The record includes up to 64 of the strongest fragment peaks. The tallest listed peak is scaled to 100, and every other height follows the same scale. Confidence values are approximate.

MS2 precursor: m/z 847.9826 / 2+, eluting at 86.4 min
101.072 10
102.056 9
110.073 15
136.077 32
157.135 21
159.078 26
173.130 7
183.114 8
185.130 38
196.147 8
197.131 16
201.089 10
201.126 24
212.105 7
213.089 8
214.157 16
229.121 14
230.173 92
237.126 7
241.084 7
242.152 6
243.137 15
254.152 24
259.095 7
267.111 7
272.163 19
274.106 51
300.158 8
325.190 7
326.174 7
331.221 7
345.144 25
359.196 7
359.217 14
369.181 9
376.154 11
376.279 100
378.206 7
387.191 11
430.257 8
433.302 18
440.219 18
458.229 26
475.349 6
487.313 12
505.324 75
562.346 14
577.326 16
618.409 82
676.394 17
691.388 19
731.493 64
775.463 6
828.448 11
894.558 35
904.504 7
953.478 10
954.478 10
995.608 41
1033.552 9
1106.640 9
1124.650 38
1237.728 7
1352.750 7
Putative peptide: LASADIETYLLEK[TMT6plex], almost certain, 99%
Modified residues: a TMT 6/10/11-plex tag on K13; Formula: C74[13C]4H128N15[15N]O25; Mass error: +9.8 ppm; Intensity explained: 73%; Bonds covered: 10 of 12; Neutral mass: 1693.951 Da; Order not shown by the fragments: L1-A2, A4-D5
Peaks accounted for:
y1	376.279
whole tag	230.173
y3	618.409
y2	505.324
y4	731.493
internal-SAD	274.106
y6	995.608
b2	185.130
y7	1124.650
y5	894.558
Imm-Y	136.077
internal-AS	159.078
b5	458.229
internal-ASAD	345.144
internal-DI-CO	201.126
b3-H2O	254.152
a2	157.135
b3	272.163
b5-H2O	440.219
internal-IE	243.137
internal-DI	229.121
y2-H2O	487.313
internal-SADI	387.191
y7-H2O	1106.640
Imm-E	102.056
internal-ADI	300.158
b4-H2O	325.190
internal-TYL	378.206
y8	1237.728

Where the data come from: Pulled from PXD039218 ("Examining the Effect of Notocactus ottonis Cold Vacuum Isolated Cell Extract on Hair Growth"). The sample: organism: Mus musculus; material: skin; treatment: vehicle (propylene glycol, ethanol, water); time: 1 week; fraction: 4. Protease for the digest: trypsin. Fragmentation: HCD; instrument: Q Exactive.